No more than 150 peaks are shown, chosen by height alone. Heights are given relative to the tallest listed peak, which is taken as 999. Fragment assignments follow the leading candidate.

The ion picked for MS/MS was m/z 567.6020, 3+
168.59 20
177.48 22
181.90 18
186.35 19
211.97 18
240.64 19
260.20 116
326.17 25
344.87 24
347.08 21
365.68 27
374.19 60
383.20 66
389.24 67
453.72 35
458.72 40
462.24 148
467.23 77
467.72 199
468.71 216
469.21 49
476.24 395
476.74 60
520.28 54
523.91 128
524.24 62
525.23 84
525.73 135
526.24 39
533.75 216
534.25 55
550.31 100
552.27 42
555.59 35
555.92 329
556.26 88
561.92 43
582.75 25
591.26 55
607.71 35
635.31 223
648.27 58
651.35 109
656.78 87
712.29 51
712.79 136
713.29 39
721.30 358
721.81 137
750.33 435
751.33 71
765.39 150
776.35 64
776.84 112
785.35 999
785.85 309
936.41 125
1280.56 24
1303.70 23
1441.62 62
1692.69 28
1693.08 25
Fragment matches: 260.20 (y2), 326.17 (b6 2+), 374.19 (b7-H2O 2+), 383.20 (b7 2+), 389.24 (y3), 467.23 (b8-H2O 2+), 467.72 (b8-NH3 2+), 468.71 (y7 2+), 469.21 (y7 2+ isotope), 476.24 (b8 2+), 476.74 (b8 2+ isotope), 520.28 (y4), 525.23 (b9-NH3 2+), 525.73 (y8 2+), 526.24 (y8 2+ isotope), 533.75 (b9 2+), 534.25 (b9 2+ isotope), 561.92 (precursor-NH3 3+), 582.75 (b10-NH3 2+), 591.26 (b10 2+), 635.31 (y5), 648.27 (b11-NH3 2+), 651.35 (b6), 656.78 (b11 2+), 712.79 (b12-NH3 2+), 713.29 (b12-NH3 2+ isotope), 721.30 (b12 2+), 721.81 (b12 2+ isotope), 750.33 (y6), 751.33 (y6 isotope), 765.39 (b7), 776.35 (b13-H2O 2+), 776.84 (b13-NH3 2+), 785.35 (b13 2+), 785.85 (b13 2+ isotope), 936.41 (y7), 1441.62 (b12)
Possible sequences:
#1 EHGIITNWDDMEKI | near certain
Elemental formula: C74H113N19O25S | Monoisotopic mass: 1699.7876 Da | Mass error: -2.0 ppm | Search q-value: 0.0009 | Neutral mass: 1699.784 Da

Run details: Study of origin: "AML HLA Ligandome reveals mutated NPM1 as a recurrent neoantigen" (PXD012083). Taxonomy: Homo sapiens. Experimental condition: material: peripheral blood mononuclear cells; clinical group: acute myeloid leukemia; extract: HLA-bound peptides (immunoprecipitation). No protease step here; the peptides were measured undigested. Frag. method: CID.